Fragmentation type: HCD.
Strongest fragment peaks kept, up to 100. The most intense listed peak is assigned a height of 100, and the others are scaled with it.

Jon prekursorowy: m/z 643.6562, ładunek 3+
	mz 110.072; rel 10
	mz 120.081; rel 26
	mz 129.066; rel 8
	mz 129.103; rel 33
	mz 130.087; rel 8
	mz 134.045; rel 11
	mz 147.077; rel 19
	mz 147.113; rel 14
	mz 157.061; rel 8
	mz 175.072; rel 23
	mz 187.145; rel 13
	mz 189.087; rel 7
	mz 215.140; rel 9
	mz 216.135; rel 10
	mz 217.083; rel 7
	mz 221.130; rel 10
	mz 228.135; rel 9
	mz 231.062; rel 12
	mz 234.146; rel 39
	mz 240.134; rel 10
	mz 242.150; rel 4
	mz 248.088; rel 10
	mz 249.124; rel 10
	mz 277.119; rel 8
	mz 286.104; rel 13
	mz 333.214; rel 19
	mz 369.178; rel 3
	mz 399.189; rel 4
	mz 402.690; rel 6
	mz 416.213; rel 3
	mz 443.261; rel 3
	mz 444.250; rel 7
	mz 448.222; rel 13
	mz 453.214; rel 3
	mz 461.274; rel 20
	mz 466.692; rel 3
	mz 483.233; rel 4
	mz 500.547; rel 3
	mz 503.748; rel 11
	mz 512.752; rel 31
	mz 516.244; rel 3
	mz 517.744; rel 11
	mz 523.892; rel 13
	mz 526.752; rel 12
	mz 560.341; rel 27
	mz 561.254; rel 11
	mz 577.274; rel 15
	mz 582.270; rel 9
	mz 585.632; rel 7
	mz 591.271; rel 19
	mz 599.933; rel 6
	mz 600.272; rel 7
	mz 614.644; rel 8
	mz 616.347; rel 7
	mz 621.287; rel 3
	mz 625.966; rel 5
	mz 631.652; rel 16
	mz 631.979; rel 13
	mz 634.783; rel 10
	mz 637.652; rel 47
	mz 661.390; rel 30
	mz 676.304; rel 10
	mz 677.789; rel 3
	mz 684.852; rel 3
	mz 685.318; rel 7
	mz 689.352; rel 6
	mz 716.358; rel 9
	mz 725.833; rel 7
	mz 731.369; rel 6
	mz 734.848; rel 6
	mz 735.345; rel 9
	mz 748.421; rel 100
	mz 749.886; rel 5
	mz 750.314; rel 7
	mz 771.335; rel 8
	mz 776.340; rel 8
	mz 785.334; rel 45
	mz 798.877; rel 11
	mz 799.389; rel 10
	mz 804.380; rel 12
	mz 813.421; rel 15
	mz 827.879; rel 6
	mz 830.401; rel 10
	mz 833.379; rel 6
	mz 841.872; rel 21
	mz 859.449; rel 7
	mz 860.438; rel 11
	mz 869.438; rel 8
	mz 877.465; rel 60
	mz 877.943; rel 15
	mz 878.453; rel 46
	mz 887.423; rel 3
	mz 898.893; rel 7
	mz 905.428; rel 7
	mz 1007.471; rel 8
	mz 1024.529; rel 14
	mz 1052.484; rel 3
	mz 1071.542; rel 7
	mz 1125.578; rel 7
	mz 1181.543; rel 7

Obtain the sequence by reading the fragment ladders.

The 3+ precursor at m/z 643.6562 corresponds to a neutral mass of 1927.947 Da.

We read the y series from the C-terminus, starting from water plus a proton (19.018):
y1 147.113: +128.095 = K
y2 234.146: +87.033 = S
y3 333.214: +99.068 = V
y4 461.274: +128.060 = Q
y5 560.341: +99.067 = V
y6 661.390: +101.049 = T
y7 748.421: +87.031 = S
y8 877.465: +129.044 = E
y9 1024.529: +147.064 = F
y10 1125.578: +101.049 = T
Whole peptide (MH+) minus the last y ion: 803.38 = a stretch of undetermined residues

b ladder, read from the N-terminal end, beginning with a proton (1.007):
b2 175.072: +174.065 = a gap consistent with S + S
b(n) 561.254: +386.182 = a stretch of undetermined residues
b(n) 689.352: +128.098 = K
b(n) 804.380: +115.028 = D
b(n) 905.428: +101.048 = T
b(n) 1052.484: +147.056 = F
b(n) 1181.543: +129.059 = E

These steps get as far as (174.065 Da)(386.182 Da)KDTFESTVQVSK, leaving the gaps open.

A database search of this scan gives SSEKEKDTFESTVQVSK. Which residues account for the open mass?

174.065: SS, 174.064 by calculation
386.182: EKE, 386.180 by calculation
Whole peptide: calculated 1927.937 Da, measured 1927.947.

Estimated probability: 99%
Peak identities: y7 (748.42), y8 (877.47), precursor-H2O+++ (637.65), y2 (234.15), y1-H2O (129.10), y6 (661.39), y5 (560.34), Imm-F (120.08), b2 (175.07), y4 (461.27), y3 (333.21), b10++ (591.27), a2 (147.08), y15++ (877.94), y14++ (813.42), y9 (1024.53), y1 (147.11), b3-H2O (286.10), b9++ (526.75), b7 (804.38), b5 (561.25), b14++ (798.88), b9-H2O++ (517.74), y8-NH3 (860.44), int TF-CO (221.13), y2-H2O (216.14), b11++ (634.78), b12-H2O++ (676.30), int TF (249.12), int VQ (228.14), b10-H2O++ (582.27), b13++ isotope (735.35), b2-H2O (157.06), int FE (277.12), y16+++ (614.64), y15-NH3++ (869.44), y1-NH3 (130.09), y8-H2O (859.45), y4-NH3 (444.25), b10 (1181.54), y15+++ (585.63), y10 (1125.58), b12++ (685.32), int ST (189.09), b8 (905.43), int SE (217.08), b13-H2O++ (725.83), b7++ (402.69), b6 (689.35), b13++ (734.85), y4-H2O (443.26), y12++ (684.85), int STVQ (416.21), b8++ (453.21), b9 (1052.48), b8-H2O (887.42)